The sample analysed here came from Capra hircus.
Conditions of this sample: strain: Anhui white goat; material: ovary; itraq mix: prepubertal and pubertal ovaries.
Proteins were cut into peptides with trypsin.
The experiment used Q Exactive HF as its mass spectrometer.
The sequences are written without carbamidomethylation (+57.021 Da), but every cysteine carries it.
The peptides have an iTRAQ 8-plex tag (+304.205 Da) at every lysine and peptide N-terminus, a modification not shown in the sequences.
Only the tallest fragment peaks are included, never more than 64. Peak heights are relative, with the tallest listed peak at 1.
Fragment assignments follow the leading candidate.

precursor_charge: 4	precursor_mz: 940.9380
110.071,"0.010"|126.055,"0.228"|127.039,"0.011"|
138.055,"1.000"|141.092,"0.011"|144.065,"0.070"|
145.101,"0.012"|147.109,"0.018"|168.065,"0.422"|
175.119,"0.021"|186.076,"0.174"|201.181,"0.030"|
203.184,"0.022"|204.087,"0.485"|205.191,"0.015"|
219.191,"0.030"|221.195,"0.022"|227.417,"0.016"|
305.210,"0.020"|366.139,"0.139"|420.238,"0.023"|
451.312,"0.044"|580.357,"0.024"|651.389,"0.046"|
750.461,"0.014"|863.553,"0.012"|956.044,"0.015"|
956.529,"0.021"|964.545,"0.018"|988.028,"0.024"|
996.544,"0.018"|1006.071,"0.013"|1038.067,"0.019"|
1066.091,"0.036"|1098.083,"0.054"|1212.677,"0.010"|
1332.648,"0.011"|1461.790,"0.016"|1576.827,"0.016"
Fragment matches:
451.31 y1 +K
580.36 y2 +E
651.39 y3 +A
750.46 y4 +V
863.55 y5 +L
1212.68 y8 +FSD
138.06 ox HexNAc fragment
144.07 ox HexNAc fragment
168.07 ox HexNAc-2H2O
186.08 ox HexNAc-H2O
204.09 ox HexNAc
366.14 ox HexHexNAc
996.54 Y0^2+
1098.08 Y1^2+
305.21 intact tag
Peptide call: NM(ox)TLFSDLVAEK plus an N-glycan near 1769 Da; its composition is open (confidence 90%)